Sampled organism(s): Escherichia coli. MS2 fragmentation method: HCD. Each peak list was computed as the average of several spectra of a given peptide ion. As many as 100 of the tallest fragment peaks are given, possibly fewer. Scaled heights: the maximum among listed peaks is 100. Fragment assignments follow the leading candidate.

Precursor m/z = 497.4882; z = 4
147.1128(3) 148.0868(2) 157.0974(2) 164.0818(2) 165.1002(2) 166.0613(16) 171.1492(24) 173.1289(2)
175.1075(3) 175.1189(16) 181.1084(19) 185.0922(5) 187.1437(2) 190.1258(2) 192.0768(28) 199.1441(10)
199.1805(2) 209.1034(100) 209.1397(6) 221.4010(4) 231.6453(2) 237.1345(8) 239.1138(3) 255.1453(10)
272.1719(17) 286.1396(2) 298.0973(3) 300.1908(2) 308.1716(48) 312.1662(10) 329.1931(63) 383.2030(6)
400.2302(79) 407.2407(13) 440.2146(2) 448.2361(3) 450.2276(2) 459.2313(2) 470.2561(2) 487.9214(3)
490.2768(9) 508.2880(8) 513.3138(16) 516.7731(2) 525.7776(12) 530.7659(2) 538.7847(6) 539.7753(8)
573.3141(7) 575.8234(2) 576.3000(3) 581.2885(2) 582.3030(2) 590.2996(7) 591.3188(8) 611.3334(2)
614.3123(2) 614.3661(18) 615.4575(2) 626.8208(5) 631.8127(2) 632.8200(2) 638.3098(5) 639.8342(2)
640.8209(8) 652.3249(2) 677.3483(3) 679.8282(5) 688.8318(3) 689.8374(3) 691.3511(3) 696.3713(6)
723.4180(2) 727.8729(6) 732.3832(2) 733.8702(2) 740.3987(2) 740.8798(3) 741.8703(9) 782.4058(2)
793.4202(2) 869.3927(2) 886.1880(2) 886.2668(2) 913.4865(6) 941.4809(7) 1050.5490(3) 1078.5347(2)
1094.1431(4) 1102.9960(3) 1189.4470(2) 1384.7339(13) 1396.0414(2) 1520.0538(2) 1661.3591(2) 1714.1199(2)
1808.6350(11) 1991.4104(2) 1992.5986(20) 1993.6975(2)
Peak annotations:
m/z 175.12: y1 +R
m/z 272.17: y2 +P
m/z 329.19: y3 +G
m/z 165.10: y3(2+)
m/z 400.23: y4 +A
m/z 513.31: y5 +L
m/z 614.37: y6 +T
m/z 530.77: y9(2+) +T[+79.9663]HK
m/z 581.29: y10(2+) +T
m/z 631.81: y11(2+) +T
m/z 209.10: b2 +HA
m/z 255.15: y2-NH3
m/z 312.17: y3-NH3
m/z 383.20: y4-NH3
m/z 688.83: b12-H3PO4(2+)
m/z 181.11: a2
m/z 171.15: internal-VV-CO
m/z 199.14: internal-VV
m/z 209.14: internal-HV-CO
m/z 237.13: internal-HV
m/z 308.17: internal-AHV
m/z 407.24: internal-AHVV
Potential peptides:
- HAHVVT[+79.9663]TTT[+79.9663]HKTLAGPR (70%)
- HAHVVT[+79.9663]TT[+79.9663]THKTLAGPR (10%)
- HAHVVTT[+79.9663]TT[+79.9663]HKTLAGPR (10%)
Positional isomers that this scan does not fully resolve.
From protein: Serine hydroxymethyltransferase (glyA, P0A825)